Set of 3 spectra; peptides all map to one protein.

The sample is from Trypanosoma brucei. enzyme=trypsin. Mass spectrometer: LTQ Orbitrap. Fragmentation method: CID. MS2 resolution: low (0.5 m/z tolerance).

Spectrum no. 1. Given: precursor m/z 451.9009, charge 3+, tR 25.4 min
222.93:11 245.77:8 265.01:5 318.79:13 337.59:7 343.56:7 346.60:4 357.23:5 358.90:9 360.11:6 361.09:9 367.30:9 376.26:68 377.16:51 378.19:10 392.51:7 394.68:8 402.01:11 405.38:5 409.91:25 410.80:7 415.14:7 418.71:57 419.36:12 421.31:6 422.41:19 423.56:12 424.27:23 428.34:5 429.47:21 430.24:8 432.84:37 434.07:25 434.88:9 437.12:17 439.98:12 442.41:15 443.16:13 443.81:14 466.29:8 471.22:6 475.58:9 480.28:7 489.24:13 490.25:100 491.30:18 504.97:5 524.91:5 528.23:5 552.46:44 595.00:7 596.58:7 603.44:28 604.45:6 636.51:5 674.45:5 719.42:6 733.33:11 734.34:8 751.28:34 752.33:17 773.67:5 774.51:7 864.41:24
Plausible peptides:
* SYRNDDIIVMK - 99%
Peak annotations:
mz,ion
490.25,y4
603.44,y5
552.46,y9(2+)
318.79,b5(2+)
751.28,b6
376.26,b6(2+)
864.41,b7
432.84,b7(2+)
489.24,b8(2+)
367.30,b6-H2O(2+)
491.30,y4 isotope
752.33,b6 isotope

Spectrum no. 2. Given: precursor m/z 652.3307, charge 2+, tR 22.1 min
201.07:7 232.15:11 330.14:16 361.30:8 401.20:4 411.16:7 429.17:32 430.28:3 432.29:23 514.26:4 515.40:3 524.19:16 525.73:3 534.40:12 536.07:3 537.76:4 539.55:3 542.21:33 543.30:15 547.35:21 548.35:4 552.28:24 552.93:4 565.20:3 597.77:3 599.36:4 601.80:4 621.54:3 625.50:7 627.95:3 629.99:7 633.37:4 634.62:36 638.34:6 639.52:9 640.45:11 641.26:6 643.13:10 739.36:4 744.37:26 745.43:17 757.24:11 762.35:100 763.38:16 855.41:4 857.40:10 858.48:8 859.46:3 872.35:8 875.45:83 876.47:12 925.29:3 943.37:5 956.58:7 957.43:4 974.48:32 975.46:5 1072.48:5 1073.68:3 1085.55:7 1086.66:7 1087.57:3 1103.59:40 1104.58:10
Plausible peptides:
* TVEVINTDAEGR - 99%
Peak annotations:
mz,ion
232.15,y2
361.30,y3
432.29,y4
547.35,y5
762.35,y7
875.45,y8
974.48,y9
1103.59,y10
552.28,y10(2+)
601.80,y11(2+)
201.07,b2
330.14,b3
429.17,b4
542.21,b5
872.35,b8
943.37,b9
1072.48,b10
744.37,y7-H2O
857.40,y8-H2O
956.58,y9-H2O
1085.55,y10-H2O
411.16,b4-H2O
524.19,b5-H2O
638.34,b6-H2O
739.36,b7-H2O
855.41,b8-NH3
401.20,a4
514.26,a5
643.13,prec-H2O(2+)
430.28,b4 isotope
543.30,b5 isotope
548.35,y5 isotope
745.43,y7-H2O isotope
763.38,y7 isotope
876.47,y8 isotope
975.46,y9 isotope
1104.58,y10 isotope

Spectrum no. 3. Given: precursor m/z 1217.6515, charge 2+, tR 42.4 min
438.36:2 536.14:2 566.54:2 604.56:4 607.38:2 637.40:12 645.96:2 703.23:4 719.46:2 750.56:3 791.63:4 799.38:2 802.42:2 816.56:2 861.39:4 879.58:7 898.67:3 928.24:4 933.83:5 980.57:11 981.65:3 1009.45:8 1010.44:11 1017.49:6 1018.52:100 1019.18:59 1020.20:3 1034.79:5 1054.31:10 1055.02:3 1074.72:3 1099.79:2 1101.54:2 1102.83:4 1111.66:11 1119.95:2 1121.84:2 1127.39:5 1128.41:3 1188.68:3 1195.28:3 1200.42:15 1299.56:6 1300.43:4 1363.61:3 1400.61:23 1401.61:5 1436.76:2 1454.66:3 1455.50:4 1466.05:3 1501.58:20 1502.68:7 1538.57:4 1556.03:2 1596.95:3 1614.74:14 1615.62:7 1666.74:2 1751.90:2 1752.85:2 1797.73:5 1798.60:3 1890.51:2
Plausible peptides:
* LVDAPPNLLTTATFTEIAQGYAK - 99%
Peak annotations:
mz,ion
438.36,y4
637.40,y6
879.58,y8
980.57,y9
1127.39,y10
1299.56,y12
1400.61,y13
1501.58,y14
1614.74,y15
1018.52,y19(2+)
1054.31,y20(2+)
1111.66,y21(2+)
1454.66,b14
1797.73,b17
861.39,y8-H2O
802.42,b8-H2O
1017.49,b10-NH3
1188.68,b12-H2O
1436.76,b14-H2O
1666.74,b16-H2O
981.65,y9 isotope
1128.41,y10 isotope
1300.43,y12 isotope
1401.61,y13 isotope
1502.68,y14 isotope
1615.62,y15 isotope
1798.60,b17 isotope

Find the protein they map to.
Aminopeptidase, putative (Tb11.02.4440, Q385B0).

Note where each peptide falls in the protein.
LVDAPPNLLTTATFTEIAQGYAK (212-234), SYRNDDIIVMK (350-360), TVEVINTDAEGR (364-375).

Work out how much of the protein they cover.
They cover 9% of the protein, 46 of its 521 residues.